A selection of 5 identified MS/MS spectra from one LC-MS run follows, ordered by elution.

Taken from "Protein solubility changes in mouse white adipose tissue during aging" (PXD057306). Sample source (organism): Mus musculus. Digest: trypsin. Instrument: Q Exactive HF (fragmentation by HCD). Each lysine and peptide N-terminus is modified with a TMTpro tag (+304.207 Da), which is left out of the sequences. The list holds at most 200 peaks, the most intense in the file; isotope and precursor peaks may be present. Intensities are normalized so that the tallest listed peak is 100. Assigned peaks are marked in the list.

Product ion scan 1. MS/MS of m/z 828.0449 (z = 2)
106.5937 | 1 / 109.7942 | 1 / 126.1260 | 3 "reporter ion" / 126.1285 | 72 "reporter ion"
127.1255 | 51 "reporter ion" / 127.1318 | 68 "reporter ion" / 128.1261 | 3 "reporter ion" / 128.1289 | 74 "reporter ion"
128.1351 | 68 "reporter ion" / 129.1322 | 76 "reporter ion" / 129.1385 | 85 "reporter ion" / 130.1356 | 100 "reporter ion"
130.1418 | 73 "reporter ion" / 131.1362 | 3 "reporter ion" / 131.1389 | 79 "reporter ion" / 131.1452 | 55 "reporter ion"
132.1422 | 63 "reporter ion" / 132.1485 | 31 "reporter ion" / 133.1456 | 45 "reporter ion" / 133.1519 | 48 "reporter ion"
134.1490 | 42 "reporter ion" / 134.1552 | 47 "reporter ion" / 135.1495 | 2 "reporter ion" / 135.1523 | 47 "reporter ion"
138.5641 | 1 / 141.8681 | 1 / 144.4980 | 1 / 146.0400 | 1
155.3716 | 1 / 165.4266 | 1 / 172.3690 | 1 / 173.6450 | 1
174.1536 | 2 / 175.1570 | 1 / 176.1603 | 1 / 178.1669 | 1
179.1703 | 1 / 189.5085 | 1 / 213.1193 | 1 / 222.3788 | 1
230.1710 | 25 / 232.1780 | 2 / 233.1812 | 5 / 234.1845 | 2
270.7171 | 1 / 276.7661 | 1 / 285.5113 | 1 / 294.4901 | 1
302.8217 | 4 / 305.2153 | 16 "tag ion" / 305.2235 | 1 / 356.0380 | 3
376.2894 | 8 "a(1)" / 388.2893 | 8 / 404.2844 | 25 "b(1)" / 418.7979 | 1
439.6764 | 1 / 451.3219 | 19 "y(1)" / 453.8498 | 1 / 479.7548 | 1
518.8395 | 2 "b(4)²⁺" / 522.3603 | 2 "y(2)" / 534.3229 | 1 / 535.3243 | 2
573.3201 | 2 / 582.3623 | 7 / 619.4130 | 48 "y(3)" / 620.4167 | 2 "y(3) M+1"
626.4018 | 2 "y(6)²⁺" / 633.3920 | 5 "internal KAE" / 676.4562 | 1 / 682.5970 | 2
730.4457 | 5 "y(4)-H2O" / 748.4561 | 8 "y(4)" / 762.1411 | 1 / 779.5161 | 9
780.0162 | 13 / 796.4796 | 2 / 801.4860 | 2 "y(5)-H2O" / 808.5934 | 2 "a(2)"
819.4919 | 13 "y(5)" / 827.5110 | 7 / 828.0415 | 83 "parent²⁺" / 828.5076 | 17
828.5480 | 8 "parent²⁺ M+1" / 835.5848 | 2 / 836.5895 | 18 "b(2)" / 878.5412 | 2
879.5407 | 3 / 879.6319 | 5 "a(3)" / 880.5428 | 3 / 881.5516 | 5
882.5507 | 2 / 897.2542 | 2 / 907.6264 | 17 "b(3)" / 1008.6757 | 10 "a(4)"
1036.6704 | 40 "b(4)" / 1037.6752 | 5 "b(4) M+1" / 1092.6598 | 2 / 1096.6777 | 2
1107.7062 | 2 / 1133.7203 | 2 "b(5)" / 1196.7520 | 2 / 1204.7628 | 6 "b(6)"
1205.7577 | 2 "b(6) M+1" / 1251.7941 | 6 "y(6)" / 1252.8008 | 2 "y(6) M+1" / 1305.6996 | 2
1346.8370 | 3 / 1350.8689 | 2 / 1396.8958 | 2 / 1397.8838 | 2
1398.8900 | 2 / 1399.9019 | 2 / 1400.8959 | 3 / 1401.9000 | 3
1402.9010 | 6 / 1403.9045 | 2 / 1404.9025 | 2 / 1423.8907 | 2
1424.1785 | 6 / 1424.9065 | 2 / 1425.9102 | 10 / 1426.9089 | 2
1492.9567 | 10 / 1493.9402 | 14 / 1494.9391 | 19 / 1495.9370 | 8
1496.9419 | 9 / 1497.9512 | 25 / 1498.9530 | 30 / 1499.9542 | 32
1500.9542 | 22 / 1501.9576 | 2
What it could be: {"VKAEPAK": "99%"}
PTMs: only the fixed ones
Cleavages seen: 6 of 6
Order taken from the database: none

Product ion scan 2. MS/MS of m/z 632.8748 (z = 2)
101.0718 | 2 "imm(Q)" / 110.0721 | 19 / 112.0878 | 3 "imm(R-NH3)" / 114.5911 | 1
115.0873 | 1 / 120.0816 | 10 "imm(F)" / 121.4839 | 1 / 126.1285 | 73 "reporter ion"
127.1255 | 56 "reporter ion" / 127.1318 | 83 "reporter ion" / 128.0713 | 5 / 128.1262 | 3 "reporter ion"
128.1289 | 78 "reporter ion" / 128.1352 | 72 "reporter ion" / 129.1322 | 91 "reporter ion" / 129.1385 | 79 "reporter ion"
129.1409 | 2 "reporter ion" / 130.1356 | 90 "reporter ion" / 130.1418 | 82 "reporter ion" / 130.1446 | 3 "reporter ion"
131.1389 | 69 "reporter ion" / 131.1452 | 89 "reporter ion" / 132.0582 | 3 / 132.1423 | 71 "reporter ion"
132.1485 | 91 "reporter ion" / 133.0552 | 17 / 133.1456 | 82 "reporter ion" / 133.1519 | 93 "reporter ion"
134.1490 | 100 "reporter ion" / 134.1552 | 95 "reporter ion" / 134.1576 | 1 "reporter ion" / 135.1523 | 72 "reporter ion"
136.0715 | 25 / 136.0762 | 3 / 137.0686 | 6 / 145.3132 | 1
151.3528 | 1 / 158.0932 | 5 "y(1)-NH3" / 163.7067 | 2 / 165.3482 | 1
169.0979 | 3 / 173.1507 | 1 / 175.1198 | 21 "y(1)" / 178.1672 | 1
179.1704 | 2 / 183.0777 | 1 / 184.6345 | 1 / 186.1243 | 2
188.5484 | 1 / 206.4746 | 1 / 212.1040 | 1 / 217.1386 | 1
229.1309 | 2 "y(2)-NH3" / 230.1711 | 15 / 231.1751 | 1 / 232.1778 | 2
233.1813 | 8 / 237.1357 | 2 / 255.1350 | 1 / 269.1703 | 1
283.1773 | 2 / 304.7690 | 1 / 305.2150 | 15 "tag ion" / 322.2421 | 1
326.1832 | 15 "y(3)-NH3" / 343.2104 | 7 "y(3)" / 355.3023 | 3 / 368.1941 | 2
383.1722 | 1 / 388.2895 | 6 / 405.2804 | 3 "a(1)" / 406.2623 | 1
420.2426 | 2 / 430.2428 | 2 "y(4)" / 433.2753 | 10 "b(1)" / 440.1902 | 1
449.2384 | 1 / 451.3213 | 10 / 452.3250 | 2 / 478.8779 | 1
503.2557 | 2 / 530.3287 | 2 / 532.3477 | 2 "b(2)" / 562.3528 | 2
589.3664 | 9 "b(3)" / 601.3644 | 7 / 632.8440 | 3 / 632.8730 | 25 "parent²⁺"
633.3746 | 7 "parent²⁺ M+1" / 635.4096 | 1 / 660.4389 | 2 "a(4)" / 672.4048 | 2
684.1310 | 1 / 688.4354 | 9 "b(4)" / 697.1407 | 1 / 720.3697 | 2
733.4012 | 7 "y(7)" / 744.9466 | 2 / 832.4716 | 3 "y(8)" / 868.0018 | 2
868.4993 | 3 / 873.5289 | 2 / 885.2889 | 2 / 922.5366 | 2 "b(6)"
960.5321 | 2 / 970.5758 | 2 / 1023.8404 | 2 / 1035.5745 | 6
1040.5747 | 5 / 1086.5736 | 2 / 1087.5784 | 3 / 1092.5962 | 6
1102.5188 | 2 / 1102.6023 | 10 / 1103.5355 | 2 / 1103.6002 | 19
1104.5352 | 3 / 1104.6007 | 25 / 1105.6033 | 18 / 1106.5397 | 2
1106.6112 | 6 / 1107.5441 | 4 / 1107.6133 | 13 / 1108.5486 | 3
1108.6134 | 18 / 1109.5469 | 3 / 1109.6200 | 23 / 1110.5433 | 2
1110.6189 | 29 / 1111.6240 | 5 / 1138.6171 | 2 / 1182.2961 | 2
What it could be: {"QVGVFSPAR": "99%"}
PTMs: only the fixed ones
Cleavages seen: 7 of 8
Order taken from the database: P7-A8

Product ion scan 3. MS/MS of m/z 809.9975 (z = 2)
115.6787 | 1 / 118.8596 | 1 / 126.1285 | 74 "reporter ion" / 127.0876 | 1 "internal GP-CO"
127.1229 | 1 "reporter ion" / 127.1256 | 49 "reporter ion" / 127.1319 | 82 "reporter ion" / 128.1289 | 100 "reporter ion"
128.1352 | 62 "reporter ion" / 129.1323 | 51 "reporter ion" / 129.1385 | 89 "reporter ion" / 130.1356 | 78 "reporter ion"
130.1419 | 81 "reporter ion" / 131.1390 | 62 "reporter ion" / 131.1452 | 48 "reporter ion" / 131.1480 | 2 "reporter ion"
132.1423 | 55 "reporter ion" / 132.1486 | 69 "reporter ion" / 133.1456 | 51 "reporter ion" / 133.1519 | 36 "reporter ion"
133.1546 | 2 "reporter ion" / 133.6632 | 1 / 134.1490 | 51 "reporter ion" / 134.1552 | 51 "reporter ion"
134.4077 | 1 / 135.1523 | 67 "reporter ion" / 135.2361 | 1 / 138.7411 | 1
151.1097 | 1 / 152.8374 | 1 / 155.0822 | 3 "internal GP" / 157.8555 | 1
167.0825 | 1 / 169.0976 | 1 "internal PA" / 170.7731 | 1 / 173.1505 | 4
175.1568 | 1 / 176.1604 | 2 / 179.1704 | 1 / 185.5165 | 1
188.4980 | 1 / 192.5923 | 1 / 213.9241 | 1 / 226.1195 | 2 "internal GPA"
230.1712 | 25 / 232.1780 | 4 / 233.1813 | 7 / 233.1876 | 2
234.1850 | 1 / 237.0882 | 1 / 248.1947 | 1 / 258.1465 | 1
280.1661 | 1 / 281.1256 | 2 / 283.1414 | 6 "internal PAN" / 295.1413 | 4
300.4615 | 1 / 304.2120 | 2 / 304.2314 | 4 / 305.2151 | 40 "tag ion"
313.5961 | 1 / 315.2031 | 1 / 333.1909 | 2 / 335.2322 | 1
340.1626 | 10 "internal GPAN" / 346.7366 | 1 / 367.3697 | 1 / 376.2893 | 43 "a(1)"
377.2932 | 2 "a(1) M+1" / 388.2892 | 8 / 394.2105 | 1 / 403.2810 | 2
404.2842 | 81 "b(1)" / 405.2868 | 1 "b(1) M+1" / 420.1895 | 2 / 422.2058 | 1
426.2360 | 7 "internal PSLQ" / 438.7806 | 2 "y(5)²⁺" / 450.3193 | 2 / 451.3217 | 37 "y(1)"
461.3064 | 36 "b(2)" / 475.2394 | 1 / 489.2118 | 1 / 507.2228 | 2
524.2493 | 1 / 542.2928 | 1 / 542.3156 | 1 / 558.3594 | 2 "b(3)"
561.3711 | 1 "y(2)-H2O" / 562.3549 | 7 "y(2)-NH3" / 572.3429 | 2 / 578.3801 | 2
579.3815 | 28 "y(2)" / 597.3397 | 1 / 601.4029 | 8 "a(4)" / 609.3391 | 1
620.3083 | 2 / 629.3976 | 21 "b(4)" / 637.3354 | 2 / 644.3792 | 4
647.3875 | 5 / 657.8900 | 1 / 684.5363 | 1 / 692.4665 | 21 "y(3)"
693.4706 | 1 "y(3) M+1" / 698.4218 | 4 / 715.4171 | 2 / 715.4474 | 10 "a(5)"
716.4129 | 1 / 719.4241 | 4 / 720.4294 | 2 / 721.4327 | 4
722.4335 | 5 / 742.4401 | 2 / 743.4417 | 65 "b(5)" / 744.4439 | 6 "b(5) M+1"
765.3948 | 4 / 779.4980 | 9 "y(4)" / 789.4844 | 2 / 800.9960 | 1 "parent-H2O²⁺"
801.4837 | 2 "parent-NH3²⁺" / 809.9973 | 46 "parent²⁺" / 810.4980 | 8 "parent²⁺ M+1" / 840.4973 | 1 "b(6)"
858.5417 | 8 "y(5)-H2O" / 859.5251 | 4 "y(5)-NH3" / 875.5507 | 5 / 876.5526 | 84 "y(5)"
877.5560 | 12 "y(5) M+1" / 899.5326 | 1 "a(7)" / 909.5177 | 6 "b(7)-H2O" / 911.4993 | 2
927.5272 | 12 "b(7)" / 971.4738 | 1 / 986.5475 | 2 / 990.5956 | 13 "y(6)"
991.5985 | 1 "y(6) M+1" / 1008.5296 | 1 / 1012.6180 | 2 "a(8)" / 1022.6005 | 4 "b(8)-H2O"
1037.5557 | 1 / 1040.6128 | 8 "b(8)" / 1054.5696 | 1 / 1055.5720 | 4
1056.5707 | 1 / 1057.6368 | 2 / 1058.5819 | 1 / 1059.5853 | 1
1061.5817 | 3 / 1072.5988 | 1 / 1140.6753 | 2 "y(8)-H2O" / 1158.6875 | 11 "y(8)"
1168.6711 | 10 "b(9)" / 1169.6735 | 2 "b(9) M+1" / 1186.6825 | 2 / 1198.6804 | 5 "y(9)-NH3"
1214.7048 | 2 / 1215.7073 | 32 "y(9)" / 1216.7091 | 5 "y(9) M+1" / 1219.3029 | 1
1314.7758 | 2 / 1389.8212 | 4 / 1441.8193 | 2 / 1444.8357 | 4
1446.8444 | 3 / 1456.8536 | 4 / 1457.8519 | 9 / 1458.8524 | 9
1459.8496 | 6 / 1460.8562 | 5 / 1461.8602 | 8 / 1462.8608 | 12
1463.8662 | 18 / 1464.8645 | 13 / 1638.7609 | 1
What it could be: {"VGPANPSLQK": "99%"}
PTMs: only the fixed ones
Cleavages seen: 9 of 9
Order taken from the database: none

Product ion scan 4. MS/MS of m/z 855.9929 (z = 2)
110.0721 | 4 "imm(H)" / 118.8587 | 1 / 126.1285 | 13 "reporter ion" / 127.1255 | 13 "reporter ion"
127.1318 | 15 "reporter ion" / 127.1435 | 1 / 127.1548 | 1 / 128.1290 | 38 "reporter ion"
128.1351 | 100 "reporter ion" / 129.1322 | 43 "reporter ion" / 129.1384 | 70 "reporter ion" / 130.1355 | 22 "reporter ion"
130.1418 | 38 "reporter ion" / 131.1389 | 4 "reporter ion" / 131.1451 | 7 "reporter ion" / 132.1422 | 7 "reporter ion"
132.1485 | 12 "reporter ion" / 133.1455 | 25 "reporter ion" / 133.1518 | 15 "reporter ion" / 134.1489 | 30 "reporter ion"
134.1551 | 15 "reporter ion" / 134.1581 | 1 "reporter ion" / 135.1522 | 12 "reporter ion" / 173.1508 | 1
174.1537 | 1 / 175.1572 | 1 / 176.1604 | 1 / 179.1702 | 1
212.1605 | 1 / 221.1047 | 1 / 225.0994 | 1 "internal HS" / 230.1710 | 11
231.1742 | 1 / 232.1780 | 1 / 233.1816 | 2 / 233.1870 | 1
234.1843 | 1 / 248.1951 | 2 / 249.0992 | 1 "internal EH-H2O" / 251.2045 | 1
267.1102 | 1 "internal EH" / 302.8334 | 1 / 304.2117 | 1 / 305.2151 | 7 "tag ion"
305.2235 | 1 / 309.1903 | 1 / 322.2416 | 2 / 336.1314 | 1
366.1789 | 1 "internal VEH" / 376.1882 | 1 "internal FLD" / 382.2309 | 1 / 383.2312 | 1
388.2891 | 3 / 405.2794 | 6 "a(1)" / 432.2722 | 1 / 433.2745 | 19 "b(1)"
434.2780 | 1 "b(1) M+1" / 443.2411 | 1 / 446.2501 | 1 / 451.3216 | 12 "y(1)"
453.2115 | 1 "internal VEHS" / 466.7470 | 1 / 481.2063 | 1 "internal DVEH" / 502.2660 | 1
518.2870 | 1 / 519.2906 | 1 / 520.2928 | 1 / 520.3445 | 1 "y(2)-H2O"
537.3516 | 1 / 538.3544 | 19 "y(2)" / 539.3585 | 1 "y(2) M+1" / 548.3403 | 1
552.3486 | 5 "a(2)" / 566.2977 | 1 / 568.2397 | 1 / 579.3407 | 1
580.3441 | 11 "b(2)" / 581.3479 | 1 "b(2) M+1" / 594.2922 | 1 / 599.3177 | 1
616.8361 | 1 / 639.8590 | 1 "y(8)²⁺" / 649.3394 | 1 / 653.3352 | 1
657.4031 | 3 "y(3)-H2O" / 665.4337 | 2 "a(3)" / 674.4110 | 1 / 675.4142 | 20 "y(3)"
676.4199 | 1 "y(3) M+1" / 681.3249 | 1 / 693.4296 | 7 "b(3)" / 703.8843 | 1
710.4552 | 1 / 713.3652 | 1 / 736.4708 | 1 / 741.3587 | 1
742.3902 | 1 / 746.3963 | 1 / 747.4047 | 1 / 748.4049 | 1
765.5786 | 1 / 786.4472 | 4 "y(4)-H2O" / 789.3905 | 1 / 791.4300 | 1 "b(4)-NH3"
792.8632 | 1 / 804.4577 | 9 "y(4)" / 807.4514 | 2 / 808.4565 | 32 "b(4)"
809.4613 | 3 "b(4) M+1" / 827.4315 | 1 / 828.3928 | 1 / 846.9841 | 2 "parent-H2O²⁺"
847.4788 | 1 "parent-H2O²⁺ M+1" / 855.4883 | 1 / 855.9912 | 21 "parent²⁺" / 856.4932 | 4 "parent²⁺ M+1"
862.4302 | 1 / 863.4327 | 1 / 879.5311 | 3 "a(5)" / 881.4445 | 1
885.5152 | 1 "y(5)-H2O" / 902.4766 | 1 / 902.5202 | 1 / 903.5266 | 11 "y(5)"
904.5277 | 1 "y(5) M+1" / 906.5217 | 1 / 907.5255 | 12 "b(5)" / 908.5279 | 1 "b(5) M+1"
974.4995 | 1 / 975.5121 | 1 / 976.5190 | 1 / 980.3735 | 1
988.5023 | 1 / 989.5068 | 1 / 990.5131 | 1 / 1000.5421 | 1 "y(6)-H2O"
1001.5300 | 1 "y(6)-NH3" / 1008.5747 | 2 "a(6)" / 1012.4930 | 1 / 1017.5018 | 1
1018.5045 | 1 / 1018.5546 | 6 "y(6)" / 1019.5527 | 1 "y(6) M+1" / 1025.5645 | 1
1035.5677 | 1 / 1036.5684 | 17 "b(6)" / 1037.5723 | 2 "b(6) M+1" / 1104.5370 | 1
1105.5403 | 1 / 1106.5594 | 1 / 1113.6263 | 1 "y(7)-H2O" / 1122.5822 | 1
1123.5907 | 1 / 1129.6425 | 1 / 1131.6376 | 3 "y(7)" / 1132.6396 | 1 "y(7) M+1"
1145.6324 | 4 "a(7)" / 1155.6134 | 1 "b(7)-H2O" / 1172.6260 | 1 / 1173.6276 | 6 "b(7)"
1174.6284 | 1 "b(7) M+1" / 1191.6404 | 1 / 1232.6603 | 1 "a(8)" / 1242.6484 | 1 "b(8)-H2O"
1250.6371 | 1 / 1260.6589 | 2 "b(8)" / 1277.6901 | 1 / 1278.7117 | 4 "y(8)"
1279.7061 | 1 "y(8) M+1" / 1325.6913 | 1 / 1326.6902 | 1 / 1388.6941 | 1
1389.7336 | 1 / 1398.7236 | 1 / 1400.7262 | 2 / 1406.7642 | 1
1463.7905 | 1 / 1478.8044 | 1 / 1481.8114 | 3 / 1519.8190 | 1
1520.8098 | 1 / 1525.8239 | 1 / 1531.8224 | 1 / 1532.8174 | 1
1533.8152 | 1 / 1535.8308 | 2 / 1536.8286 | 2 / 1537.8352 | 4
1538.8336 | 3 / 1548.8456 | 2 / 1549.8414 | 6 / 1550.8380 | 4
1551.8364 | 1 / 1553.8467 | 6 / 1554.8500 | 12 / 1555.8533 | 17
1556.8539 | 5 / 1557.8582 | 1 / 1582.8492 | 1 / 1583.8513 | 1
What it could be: {"QFLDVEHSK": "99%"}
PTMs: only the fixed ones
Cleavages seen: 8 of 8
Order taken from the database: none

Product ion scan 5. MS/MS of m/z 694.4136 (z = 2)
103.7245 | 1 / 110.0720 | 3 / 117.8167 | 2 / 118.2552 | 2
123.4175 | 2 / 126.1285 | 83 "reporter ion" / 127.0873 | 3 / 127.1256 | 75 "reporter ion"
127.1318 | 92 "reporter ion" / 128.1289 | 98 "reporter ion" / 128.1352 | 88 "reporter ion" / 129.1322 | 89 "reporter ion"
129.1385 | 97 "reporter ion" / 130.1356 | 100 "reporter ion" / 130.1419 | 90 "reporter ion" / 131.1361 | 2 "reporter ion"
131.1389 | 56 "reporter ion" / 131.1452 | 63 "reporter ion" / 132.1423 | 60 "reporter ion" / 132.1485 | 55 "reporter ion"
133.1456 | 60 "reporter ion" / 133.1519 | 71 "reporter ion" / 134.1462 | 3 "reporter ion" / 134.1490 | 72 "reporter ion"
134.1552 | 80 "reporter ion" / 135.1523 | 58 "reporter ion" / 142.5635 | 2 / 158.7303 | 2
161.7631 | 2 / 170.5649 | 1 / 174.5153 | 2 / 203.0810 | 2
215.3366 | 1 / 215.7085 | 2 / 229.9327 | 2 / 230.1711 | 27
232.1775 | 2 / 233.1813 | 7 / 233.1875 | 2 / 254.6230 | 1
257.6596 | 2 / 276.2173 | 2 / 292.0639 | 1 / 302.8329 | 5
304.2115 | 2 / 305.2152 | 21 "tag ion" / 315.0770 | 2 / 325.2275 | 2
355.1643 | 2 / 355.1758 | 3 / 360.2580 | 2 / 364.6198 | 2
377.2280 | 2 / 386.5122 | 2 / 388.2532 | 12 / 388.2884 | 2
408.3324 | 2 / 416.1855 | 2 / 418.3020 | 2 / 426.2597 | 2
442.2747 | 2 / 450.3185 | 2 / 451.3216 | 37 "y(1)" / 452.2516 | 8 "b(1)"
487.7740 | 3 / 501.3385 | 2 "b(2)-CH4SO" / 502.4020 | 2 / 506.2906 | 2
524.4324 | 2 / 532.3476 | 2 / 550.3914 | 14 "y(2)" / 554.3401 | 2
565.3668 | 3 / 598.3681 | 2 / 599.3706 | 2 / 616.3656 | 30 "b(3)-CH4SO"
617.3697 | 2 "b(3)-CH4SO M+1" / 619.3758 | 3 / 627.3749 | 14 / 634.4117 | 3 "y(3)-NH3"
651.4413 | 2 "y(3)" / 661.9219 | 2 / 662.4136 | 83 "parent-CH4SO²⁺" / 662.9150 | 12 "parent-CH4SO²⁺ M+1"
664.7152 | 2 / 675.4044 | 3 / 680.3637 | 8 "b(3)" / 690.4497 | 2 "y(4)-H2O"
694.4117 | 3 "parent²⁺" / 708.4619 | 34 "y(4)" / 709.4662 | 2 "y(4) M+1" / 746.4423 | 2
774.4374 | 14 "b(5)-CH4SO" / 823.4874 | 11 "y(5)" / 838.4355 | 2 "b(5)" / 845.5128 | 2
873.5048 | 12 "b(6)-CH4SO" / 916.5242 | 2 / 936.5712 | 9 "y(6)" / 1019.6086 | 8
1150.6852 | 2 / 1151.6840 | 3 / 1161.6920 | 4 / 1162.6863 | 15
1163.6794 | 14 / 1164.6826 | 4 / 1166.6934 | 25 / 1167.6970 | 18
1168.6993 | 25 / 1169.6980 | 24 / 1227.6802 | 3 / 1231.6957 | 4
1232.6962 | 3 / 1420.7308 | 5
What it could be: {"M[+15.9949]LDGTVK": "99%"}
PTMs: oxidation on M1
Cleavages seen: 6 of 6
Order taken from the database: none